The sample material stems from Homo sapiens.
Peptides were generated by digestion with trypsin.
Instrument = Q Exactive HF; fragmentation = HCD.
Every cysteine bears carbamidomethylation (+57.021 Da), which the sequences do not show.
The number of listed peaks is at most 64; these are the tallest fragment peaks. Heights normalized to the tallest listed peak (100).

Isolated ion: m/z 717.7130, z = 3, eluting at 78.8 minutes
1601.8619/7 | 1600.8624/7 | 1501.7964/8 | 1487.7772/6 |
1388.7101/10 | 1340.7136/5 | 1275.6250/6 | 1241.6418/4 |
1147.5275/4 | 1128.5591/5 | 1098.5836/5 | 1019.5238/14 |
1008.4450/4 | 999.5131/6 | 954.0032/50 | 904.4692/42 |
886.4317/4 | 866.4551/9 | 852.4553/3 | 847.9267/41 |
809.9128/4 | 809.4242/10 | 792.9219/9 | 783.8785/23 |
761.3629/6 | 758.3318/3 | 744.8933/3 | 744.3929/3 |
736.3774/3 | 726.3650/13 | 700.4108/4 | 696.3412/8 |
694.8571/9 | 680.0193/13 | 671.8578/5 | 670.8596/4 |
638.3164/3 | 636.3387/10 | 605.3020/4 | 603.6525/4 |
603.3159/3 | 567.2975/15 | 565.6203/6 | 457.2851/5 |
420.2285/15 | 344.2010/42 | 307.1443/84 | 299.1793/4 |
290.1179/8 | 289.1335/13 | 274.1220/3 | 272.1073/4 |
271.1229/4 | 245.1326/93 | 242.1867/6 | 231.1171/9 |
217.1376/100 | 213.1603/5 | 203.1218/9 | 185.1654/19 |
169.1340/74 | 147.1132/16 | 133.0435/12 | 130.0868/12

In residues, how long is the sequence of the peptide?
17 residues long.

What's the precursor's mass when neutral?
Result 2150.117 Da; calc: (m/z − 1.00728) × 3.

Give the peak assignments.
- y1 +K, 147.1132
- y2 +C, 307.1443
- y3 +I, 420.2285
- y4 +F, 567.2975
- y5 +E, 696.3412
- y6 +I, 809.4242
- y9++ +RED, 605.3020
- y11++ +IE, 726.3650
- y12++ +D, 783.8785
- y13++ +K, 847.9267
- y14++ +I, 904.4692
- y14+++, 603.3159
- y15++ +V, 954.0032
- y15+++, 636.3387
- y16++ +M, 1019.5238
- y16+++, 680.0193
- b2 +IM, 245.1326
- b3 +V, 344.2010
- b4 +I, 457.2851
- b6 +KD, 700.4108
- b11++, 671.8578
- b13++ +IE, 792.9219
- b14++ +F, 866.4551
- y1-NH3, 130.0868
- y2-H2O, 289.1335
- y2-NH3, 290.1179
- a2, 217.1376
- int(VI-CO), 185.1654
- int(MV-CO), 203.1218
- int(VI), 213.1603
- int(MV), 231.1171
- int(IK), 242.1867
- int(IC), 274.1220
- C(cam) immonium, 133.0435
- y14+++ iso1, 603.6525

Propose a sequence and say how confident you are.
IMVIKDIEREDIEFICK
Probability correct: 99%
Alternatives: nothing close